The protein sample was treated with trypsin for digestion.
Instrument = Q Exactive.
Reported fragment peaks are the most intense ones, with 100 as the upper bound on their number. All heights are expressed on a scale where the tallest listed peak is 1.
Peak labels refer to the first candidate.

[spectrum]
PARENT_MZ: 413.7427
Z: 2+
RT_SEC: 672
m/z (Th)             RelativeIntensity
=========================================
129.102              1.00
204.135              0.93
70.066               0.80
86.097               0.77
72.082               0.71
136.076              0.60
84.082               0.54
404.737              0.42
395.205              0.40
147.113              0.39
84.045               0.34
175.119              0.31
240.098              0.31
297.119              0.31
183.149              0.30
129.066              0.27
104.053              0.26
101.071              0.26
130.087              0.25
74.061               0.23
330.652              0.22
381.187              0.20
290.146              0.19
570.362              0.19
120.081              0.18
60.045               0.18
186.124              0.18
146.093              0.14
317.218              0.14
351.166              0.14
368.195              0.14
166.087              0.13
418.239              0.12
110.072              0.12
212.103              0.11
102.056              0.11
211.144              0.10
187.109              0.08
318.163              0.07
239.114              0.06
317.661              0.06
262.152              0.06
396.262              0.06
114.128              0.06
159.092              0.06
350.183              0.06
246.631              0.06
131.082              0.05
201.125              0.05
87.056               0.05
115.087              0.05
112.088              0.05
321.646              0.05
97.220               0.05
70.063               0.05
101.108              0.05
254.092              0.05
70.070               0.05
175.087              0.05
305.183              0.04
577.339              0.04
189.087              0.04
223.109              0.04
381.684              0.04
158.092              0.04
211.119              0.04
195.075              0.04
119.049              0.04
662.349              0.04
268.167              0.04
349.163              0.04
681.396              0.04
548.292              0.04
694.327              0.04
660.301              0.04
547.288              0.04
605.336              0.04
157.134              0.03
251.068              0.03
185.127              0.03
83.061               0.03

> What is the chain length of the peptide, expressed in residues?
Number of residues: 8.

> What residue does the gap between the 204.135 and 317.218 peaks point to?
A residue mass of 113.084, that of leucine or isoleucine (L/I), matches the observed gap of 113.083.

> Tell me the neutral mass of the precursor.
825.471 Da, found by subtracting 1.00728 from the m/z and multiplying the difference by 2.

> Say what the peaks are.
| m/z | ion |
|---|---|
| 70.066 | immonium P |
| 72.082 | immonium V |
| 84.045 | immonium Q-NH3 |
| 84.082 | immonium K-NH3 |
| 86.097 | immonium L/I |
| 101.071 | a1 |
| 101.108 | immonium K |
| 129.102 | y1-H2O |
| 130.087 | y1-NH3 |
| 147.113 | y1 |
| 183.149 | internal-PI-CO |
| 186.124 | y2-H2O |
| 187.109 | y2-NH3 |
| 204.135 | y2 |
| 211.144 | internal-PI |
| 239.114 | b2-H2O |
| 240.098 | b2-NH3 |
| 268.167 | internal-PIG |
| 297.119 | b3-NH3 |
| 317.218 | y3 |
| 395.205 | b4-H2O |
| 396.262 | y4-H2O |
| 404.737 | precursor-H2O++ |
| 570.362 | y6 |
| 605.336 | b6-H2O |
| 662.349 | b7-H2O |
| 681.396 | y7-NH3 |

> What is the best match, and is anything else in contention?
- QQGVPIGK - 0.98

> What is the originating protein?
DUF2135 domain-containing protein (MXAN_0582, Q1DES3), residues 21 to 28.

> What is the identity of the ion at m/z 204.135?
You are looking at y2 at m/z 204.135, which corresponds to the last 2 residues (GK), charge 1+.

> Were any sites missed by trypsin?
No missed cleavages.